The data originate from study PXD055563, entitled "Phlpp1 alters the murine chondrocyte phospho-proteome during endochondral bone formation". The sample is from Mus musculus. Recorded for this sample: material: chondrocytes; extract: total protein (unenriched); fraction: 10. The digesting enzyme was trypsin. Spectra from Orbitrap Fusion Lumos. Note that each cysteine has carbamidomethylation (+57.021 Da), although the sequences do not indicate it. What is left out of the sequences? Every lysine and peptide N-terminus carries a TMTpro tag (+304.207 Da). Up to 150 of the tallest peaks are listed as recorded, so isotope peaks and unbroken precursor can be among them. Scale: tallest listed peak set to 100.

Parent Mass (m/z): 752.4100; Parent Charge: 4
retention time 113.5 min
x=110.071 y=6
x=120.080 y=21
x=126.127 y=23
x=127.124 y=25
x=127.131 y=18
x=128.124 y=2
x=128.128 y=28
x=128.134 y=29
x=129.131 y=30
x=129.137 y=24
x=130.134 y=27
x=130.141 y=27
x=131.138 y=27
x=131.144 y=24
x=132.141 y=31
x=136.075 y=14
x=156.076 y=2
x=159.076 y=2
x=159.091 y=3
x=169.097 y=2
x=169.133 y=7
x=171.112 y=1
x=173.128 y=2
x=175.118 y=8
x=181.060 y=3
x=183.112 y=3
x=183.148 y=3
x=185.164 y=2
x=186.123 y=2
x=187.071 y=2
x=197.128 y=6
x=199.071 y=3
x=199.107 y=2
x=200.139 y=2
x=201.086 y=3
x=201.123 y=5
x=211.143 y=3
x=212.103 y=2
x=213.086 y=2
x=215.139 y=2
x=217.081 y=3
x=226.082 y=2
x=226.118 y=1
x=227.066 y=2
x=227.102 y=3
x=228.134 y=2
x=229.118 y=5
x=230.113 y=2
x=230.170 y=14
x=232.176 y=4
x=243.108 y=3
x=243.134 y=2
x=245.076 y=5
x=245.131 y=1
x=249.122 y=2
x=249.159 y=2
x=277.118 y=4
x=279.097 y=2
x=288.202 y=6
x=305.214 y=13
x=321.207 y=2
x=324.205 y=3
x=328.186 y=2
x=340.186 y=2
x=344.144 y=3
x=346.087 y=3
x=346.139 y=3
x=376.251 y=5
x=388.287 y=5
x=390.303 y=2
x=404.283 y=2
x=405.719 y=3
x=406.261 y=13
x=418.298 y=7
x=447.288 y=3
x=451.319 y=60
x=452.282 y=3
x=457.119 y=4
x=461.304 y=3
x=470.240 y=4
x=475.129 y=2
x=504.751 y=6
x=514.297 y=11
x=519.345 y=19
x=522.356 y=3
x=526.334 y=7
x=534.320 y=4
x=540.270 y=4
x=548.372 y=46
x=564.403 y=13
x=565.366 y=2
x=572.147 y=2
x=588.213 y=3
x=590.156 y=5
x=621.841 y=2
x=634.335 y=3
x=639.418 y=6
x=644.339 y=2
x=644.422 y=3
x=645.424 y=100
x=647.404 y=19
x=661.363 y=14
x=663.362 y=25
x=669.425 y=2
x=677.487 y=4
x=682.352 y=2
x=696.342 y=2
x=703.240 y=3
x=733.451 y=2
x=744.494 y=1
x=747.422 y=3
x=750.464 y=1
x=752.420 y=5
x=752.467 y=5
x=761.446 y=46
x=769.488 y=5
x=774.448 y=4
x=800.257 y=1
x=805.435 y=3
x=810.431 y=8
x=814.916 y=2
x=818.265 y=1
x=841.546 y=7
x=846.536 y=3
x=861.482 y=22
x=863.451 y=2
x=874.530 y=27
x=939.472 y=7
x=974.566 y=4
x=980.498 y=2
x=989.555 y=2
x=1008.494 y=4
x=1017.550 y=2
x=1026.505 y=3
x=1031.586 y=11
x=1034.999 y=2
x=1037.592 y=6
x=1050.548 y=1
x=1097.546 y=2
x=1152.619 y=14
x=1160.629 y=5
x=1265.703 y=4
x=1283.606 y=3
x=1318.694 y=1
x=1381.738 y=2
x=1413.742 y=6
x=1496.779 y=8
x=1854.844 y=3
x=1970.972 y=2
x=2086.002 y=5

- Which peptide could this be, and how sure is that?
  TIQNLYDLDEDDDIVVPVPPK
Est. probability: 0.99

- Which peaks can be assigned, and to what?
  451.319  y1
548.372  y2
645.424  y3
744.494  y4
841.546  y5
406.261  b1
519.345  b2
647.404  b3
761.446  b4
874.530  b5
1037.592  b6
1152.619  b7
1265.703  b8
1854.844  b13
805.435  y12-NH3 2+
733.451  a4
846.536  a5
169.133  internal-VP-CO
197.128  internal-VP
200.139  internal-NL-CO
201.123  internal-DL-CO
217.081  internal-DE-CO
227.066  internal-DE-H2O
228.134  internal-NL
229.118  internal-DL
243.108  internal-QN
245.076  internal-DE
279.097  internal-YD
328.186  internal-DIV
344.144  internal-DLD
346.087  internal-DDD
475.129  internal-DEDD
136.075  imm. Y
305.214  tag ion
126.127  tag reporter
127.124  tag reporter
127.131  tag reporter
128.124  tag reporter
128.128  tag reporter
128.134  tag reporter
129.131  tag reporter
129.137  tag reporter
130.134  tag reporter
130.141  tag reporter
131.138  tag reporter
131.144  tag reporter
132.141  tag reporter
Likely also present: AASEFESAEGISLFPELR, charge 3, m/z 753.06; its peaks: y1 175.118, y2 288.202, b2 447.288, y4 514.297, b3 534.320, y5 661.363, b4 663.362, y6 774.448, b5 810.431, y7 861.482, b6 939.472, y8 974.566, b7 1026.505, y9 1031.586, b8 1097.546, y10 1160.629, b10 1283.606, y12 1318.694